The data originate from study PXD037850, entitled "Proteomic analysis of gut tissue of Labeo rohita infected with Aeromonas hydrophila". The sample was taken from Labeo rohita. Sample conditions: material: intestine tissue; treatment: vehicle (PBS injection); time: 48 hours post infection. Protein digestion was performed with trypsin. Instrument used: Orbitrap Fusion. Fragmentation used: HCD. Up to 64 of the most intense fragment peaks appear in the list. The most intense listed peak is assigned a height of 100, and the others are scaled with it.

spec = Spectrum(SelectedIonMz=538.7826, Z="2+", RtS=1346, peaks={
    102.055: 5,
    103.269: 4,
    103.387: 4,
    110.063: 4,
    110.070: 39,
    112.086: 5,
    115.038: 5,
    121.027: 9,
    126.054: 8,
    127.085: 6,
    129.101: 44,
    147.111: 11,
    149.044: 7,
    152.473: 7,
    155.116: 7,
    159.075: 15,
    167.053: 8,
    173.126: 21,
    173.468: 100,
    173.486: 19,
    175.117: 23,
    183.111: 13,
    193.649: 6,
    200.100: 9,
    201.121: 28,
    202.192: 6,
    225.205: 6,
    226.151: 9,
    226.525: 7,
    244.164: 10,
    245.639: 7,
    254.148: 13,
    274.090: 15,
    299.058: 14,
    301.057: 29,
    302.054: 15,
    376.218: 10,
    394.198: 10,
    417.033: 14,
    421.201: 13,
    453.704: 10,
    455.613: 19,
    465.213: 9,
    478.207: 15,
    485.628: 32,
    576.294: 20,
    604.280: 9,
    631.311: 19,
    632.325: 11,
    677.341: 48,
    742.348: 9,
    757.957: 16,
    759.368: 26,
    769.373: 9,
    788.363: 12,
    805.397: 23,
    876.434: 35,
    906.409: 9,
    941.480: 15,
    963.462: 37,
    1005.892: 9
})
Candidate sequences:
#1 LSAQTAETQK, probability 0.99
Modified residues: none | Precursor mass error: -0.3 ppm | Intensity explained: 35% | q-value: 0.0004 | Residues the ladder does not order: A6-E7, T8-Q9
Peaks accounted for:
m/z 147.111: y1
m/z 376.218: y3
m/z 576.294: y5
m/z 677.341: y6
m/z 805.397: y7
m/z 876.434: y8
m/z 963.462: y9
m/z 201.121: b2
m/z 129.101: y1-H2O
m/z 788.363: y7-NH3
m/z 394.198: y7-H2O^2+
m/z 183.111: b2-H2O
m/z 254.148: b3-H2O
m/z 173.126: a2
m/z 244.164: a3
m/z 102.055: imm. E